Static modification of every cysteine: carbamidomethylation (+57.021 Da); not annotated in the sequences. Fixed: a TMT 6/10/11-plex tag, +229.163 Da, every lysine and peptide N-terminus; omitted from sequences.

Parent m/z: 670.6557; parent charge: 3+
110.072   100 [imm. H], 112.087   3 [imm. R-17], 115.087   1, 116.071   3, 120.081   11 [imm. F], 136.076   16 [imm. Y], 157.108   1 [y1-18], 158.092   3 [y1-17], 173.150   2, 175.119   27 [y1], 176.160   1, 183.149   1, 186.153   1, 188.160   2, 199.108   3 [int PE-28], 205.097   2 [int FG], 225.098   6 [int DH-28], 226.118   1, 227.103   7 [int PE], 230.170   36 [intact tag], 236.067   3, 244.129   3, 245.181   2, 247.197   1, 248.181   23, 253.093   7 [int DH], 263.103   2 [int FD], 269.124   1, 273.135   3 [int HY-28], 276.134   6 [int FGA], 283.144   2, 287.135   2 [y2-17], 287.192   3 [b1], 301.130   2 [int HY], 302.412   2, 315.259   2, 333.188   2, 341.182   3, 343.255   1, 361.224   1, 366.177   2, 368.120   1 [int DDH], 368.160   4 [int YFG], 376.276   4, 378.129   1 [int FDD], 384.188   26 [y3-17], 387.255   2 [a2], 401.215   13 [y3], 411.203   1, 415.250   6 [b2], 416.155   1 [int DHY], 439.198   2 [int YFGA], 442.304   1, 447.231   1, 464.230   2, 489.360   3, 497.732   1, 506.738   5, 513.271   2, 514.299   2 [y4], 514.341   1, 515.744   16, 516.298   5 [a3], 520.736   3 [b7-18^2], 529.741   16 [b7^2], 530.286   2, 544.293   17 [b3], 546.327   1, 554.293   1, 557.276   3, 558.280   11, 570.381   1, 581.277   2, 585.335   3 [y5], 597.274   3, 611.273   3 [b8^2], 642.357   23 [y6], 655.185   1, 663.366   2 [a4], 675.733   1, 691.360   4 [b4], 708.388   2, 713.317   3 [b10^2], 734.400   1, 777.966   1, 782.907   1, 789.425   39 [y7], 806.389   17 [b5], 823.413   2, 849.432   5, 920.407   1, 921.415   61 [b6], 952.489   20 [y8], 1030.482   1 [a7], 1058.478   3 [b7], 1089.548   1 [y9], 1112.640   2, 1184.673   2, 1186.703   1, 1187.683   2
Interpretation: GQEFDDHYFGAIPER
Match confidence: 0.99
Mods: only the fixed ones | Theoretical neutral mass: 2008.9482 Da | Explained intensity: 78% | Cleavages seen: 13 of 14

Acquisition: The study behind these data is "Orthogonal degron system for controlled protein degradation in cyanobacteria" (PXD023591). Sample organism: Synechococcus elongatus PCC 7942 = FACHB-805. Experimental condition: strain: PCC 7942; method: TMT labelling, nanoLC-MS/MS Q Exactive HF-X, HCD DDA; mixed conditions: uninduced, 2 h induced, 4 h induced degron system (3 replicates each). Proteins were cut into peptides with trypsin.